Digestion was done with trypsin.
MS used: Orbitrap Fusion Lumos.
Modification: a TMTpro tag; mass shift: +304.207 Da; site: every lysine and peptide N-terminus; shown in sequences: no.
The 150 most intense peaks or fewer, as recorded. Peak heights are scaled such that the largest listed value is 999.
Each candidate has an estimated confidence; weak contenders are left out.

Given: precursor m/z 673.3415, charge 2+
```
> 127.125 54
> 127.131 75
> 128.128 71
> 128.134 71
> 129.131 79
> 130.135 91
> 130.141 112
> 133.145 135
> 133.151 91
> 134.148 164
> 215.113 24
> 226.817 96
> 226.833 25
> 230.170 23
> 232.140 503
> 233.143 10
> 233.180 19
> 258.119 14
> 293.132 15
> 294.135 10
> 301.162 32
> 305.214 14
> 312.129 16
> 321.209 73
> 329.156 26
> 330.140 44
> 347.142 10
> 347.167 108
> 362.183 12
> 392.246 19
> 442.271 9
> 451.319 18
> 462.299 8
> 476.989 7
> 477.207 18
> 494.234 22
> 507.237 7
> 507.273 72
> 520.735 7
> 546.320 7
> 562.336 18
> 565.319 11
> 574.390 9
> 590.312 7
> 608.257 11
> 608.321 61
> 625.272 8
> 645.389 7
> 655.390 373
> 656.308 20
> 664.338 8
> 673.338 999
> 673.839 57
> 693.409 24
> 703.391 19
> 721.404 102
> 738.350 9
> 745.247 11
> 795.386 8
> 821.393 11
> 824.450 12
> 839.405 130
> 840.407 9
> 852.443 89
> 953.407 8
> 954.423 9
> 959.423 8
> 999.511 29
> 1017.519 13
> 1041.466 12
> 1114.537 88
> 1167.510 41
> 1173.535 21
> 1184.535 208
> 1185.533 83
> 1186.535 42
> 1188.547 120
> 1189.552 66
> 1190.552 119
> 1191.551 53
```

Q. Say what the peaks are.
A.
127.125	tag reporter
127.131	tag reporter
128.128	tag reporter
128.134	tag reporter
129.131	tag reporter
130.135	tag reporter
130.141	tag reporter
133.145	tag reporter
133.151	tag reporter
134.148	tag reporter
215.113	y2-NH3
232.140	y2
233.143	y2 13C
305.214	cleaved tag
329.156	y3-H2O
330.140	y3-NH3
347.167	y3
392.246	b1
477.207	y4-NH3
494.234	y4
507.273	b2
590.312	b3-H2O
608.321	b3
625.272	y5
664.338	p-H2O++
673.338	p++
673.839	p++ 13C
693.409	a4
703.391	b4-H2O
721.404	b4
821.393	y7-H2O
824.450	a5
839.405	y7
840.407	y7 13C
852.443	b5
999.511	b6
1114.537	b7

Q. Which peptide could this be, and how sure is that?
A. SDTLMFN(deam)GR
Conf.: 0.99
Not ruled out: none close

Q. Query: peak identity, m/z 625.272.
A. The signal at m/z 625.272 is annotated y5: the last 5 residues (MFNGR), charge 1+.

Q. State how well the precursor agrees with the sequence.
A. By calculation the m/z is 673.3407, which means an error of +1.2 ppm.